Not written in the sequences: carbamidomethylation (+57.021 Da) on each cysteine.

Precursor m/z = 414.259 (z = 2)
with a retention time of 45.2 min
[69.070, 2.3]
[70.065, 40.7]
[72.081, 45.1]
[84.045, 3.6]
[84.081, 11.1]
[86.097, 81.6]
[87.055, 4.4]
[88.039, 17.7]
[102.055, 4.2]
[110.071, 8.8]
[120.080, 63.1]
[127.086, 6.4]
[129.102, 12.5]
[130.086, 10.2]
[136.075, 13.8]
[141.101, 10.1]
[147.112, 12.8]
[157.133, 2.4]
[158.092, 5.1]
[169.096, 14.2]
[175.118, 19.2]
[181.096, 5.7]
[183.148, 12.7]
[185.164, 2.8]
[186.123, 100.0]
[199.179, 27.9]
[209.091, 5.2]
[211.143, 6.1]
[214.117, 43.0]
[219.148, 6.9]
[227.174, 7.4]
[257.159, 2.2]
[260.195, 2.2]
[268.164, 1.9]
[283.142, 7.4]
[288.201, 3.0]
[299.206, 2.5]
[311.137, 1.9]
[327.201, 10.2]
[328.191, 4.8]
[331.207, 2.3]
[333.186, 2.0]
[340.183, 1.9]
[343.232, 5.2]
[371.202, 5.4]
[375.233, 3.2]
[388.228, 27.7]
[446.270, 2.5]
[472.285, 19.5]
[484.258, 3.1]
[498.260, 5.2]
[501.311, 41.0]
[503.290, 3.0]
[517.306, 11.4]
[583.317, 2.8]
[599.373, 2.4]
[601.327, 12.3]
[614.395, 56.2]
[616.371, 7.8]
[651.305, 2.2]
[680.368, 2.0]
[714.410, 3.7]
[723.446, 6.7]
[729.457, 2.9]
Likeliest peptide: NVILGGVR
Estimated confidence: 0.99
Could also be: none in contention
Chemical formula: C36H66N12O10
Explained intensity: 55%
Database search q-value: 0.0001
Protein's organism: Sparus aurata
Measured neutral mass: 826.503 Da
Order taken from the database: N1-V2, G6-V7
Fragment assignments:
m/z 72.081: imm V
m/z 86.097: imm L/I
m/z 87.055: a1
m/z 158.092: y1-NH3
m/z 175.118: y1
m/z 186.123: a2
m/z 199.179: internal-IL-CO
m/z 214.117: b2
m/z 227.174: internal-IL
m/z 257.159: y2-NH3
m/z 299.206: a3
m/z 327.201: b3
m/z 331.207: y3
m/z 371.202: y4-NH3
m/z 388.228: y4
m/z 501.311: y5
m/z 614.395: y6

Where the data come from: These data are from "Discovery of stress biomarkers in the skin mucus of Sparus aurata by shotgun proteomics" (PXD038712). Sample organism: Sparus aurata. The sample: material: skin mucus; treatment: hypoxia. For digestion, trypsin was used. Analysis was carried out on Q Exactive.